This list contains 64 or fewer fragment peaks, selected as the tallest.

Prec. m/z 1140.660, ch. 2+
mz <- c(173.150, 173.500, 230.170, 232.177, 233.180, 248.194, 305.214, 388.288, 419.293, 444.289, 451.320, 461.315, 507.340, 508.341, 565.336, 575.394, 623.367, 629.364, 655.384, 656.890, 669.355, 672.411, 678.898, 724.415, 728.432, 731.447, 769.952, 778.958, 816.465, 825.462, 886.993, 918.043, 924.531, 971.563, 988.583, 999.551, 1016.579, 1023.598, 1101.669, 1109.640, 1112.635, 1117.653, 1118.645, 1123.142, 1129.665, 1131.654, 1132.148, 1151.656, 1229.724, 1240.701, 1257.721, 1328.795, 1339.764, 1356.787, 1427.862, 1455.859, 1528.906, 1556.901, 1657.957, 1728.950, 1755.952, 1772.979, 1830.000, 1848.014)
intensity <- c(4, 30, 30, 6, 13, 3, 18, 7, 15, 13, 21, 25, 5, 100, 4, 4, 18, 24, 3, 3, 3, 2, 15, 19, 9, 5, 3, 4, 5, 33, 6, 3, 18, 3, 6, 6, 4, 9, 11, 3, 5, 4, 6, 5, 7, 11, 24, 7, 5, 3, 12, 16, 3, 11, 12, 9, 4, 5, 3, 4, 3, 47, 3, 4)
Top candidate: (+304.21)-RPNSGSLIQVVTTDGK(+304.21)
Probability correct: 99%
Lower-ranked matches: nothing close
Calculated mass: 2279.3094 Da | Matched intensity: 77% | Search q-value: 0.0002 | From protein: Dihydropteridine reductase (Qdpr, P11348) | Residues: 218-233 | Observed mass: 2279.305 Da | Order taken from the database: P2-N3, S4-G5, S6-L7
Fragment assignments:
451.32: y1
508.34: y2
623.37: y3
724.42: y4
825.46: y5
924.53: y6
1023.60: y7
1151.66: y8
461.32: b1
672.41: b3
816.47: b5
1016.58: b7
1129.67: b8
565.34: b8++
1257.72: b9
629.36: b9++
1356.79: b10
678.90: b10++
1455.86: b11
728.43: b11++
1556.90: b12
778.96: b12++
1657.96: b13
1772.98: b14
886.99: b14++
1830.00: b15
655.38: b3-NH3
999.55: b7-NH3
1112.64: b8-NH3
1240.70: b9-NH3
1339.76: b10-NH3
769.95: b12-H2O++
1755.95: b14-NH3
988.58: a7
1101.67: a8
1229.72: a9
1328.80: a10
1427.86: a11
1528.91: a12
1131.65: precursor-H2O++
1132.15: precursor-NH3++
305.21: intact tag

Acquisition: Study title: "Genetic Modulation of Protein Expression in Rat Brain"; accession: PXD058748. Taxon: Rattus norvegicus. Enzymatic digestion was performed using trypsin. Spectra were acquired by HCD fragmentation; the instrument was Orbitrap Fusion.